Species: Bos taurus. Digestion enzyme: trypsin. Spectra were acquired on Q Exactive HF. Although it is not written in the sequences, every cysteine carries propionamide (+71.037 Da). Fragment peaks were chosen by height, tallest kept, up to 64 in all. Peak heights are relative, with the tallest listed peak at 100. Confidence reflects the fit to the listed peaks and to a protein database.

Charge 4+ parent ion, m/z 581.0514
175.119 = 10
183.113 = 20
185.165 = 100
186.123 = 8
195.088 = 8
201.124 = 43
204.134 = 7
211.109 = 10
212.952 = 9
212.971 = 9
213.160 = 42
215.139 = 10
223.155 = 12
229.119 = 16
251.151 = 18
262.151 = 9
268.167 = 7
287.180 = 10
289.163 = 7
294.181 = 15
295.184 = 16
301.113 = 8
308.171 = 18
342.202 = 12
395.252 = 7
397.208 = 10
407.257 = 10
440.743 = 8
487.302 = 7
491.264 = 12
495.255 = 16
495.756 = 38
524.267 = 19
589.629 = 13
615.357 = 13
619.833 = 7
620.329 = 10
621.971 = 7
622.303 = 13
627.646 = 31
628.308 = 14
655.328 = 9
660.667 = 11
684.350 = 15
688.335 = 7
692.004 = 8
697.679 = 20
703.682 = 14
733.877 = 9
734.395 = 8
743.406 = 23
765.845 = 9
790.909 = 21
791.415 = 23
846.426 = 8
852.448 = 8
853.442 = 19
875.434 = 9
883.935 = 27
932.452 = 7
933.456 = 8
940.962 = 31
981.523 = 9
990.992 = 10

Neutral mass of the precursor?
Neutral mass = 4 × (m/z − 1.00728) = 2320.176 Da.

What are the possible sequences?
LVEVNGENVEKETHQQVVNR, almost certain

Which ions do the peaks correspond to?
a2 185.165; int. VE-CO 201.124; b2 213.160; y16(2+) 940.962; y16(3+) 627.646; y15(2+) 883.935; y13(2+) isotope 791.415; y13(2+) 790.909; int. VE 229.119; y11(2+) 684.350; y18(3+) 703.682; y5 615.357; y15(3+) 589.629; b3 342.202; y8(2+) 491.264; y17(3+) 660.667; y1 175.119; int. VE-H2O 211.109; y8 981.523; y15-NH3(2+) 875.434; y14-H2O(2+) 846.426; int. NGE 301.113; y7(2+) 440.743; y4 487.302; y10(2+) 619.833; y16-NH3(2+) 932.452; y2 289.163